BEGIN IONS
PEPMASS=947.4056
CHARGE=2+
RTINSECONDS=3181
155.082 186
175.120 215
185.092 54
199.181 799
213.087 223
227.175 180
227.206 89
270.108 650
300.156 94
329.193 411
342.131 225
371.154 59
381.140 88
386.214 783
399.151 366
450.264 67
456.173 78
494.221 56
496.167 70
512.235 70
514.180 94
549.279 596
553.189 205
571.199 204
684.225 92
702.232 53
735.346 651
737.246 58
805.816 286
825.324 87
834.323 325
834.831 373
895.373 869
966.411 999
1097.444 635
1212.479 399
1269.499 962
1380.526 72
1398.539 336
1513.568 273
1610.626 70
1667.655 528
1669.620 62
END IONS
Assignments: GP internal = 155.082, y1 = 175.120, PD-CO internal = 185.092, a2 = 199.181, PD internal = 213.087, b2 = 227.175, GPD internal = 270.108, y3 = 329.193, PDE internal = 342.131, y4 = 386.214, GPDE internal = 399.151, PDEGD internal = 514.180, y5 = 549.279, y7 = 735.346, y15²⁺ = 805.816, y16-H2O²⁺ = 825.324, y16²⁺ = 834.323, y16²⁺ iso1 = 834.831, y8 = 895.373, y9 = 966.411, y10 = 1097.444, y11 = 1212.479, y12 = 1269.499, y13-H2O = 1380.526, y13 = 1398.539, y14 = 1513.568, y15 = 1610.626, y16 = 1667.655
Call: LIGPDEGDMAC[+57.0215]GEYGPGR (near certain)
PTMs: carbamidomethylation on C11
Calculated monoisotopic mass: 1892.8033 Da
Error: -3.5 ppm
Matched intensity: 90%
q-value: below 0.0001
Source protein: Coenzyme A biosynthesis bifunctional protein CoaBC (coaBC, A1B934)
Residues: 158-175
Stretches of unproven order: G12-E13, P16-G17

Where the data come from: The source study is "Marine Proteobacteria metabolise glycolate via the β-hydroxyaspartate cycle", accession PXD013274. Species sampled: Paracoccus denitrificans PD1222. Enzyme: trypsin. The peptides were measured on Q Exactive.